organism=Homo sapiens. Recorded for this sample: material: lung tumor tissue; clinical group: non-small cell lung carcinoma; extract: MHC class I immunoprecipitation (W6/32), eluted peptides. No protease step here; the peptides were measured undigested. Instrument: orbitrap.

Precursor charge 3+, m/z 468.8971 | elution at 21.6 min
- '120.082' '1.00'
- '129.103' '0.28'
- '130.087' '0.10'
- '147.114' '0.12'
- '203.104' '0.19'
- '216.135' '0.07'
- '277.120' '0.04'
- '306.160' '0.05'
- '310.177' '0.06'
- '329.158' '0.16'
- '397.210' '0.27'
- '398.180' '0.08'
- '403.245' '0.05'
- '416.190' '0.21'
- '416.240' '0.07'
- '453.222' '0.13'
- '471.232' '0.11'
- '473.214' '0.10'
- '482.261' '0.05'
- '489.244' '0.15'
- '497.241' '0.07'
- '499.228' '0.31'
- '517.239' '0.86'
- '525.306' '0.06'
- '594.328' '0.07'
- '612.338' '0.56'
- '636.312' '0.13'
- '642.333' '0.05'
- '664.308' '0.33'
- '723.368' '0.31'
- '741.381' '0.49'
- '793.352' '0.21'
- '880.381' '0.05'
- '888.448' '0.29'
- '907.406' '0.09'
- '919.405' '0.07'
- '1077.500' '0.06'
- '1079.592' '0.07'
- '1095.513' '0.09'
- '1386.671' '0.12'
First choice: RGDSTFESKSYK
Estimated probability: 0.99
Precursor error: +1.0 ppm
Matched intensity: 84%
Precursor neutral mass: 1403.669 Da
Stretches of unproven order: R1-D3
Fragment ions:
- y_1 +K, 147.11
- y_2 +Y, 310.18
- y_3 +S, 397.21
- y_4 +K, 525.31
- y_5 +S, 612.34
- y_6 +E, 741.38
- y_7 +F, 888.45
- b_3 +RGD, 329.16
- b_4 +S, 416.19
- b_5 +T, 517.24
- b_6 +F, 664.31
- b_7 +E, 793.35
- b_8 +S, 880.38
- b_10 +KS, 1095.51
- y_1-H2O, 129.10
- y_1-NH3, 130.09
- y_5-H2O, 594.33
- y_6-H2O, 723.37
- b_4-H2O, 398.18
- b_5-H2O, 499.23
- b_10-H2O, 1077.50
- a_5, 489.24
- a_6, 636.31
- int SK, 216.14
- int FE, 277.12
- F immonium, 120.08